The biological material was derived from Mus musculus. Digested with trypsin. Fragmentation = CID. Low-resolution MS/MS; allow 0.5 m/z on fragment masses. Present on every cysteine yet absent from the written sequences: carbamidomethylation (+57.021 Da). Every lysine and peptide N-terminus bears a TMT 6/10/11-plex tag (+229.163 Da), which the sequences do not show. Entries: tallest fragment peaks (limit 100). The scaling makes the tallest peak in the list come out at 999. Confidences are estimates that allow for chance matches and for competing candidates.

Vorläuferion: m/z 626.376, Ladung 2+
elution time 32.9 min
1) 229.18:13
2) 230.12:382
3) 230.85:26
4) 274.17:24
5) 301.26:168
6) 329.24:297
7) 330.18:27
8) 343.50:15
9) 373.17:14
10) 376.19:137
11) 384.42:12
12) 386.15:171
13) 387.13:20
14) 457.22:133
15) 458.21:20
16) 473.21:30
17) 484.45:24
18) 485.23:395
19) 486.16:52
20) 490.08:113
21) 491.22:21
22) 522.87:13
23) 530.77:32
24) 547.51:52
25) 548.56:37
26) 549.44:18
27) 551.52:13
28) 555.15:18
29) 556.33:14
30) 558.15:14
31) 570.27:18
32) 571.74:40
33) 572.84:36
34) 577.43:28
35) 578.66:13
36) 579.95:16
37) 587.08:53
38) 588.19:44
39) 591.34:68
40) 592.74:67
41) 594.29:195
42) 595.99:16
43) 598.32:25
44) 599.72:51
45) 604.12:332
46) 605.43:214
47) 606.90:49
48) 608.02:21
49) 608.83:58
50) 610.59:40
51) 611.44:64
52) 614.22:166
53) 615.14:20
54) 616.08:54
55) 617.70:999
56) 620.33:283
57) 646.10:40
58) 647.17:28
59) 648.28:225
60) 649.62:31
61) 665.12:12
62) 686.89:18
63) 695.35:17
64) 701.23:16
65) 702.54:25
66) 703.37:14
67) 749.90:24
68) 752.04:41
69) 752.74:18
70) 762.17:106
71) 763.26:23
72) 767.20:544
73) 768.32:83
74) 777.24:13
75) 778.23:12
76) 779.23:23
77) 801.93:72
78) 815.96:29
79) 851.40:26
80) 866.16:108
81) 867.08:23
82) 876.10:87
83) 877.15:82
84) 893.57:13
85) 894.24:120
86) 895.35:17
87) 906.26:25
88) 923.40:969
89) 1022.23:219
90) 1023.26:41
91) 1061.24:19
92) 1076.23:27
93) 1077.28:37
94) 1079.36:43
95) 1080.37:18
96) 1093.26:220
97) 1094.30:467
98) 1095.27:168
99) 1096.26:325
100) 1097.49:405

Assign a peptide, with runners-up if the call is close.
VGVYNNK, almost certain, 99%

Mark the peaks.
| m/z | ion |
|---|---|
| 301.26 | a1 |
| 329.24 | b1 |
| 376.19 | y1 |
| 386.15 | b2 |
| 387.13 | b2 iso1 |
| 457.22 | a3 |
| 473.21 | y2-NH3 |
| 485.23 | b3 |
| 486.16 | b3 iso1 |
| 490.08 | y2 |
| 491.22 | y2 iso1 |
| 604.12 | y3 |
| 617.70 | p-H2O²⁺ |
| 620.33 | a4 |
| 648.28 | b4 |
| 762.17 | b5 |
| 763.26 | b5 iso1 |
| 767.20 | y4 |
| 768.32 | y4 iso1 |
| 866.16 | y5 |
| 867.08 | y5 iso1 |
| 923.40 | y6 |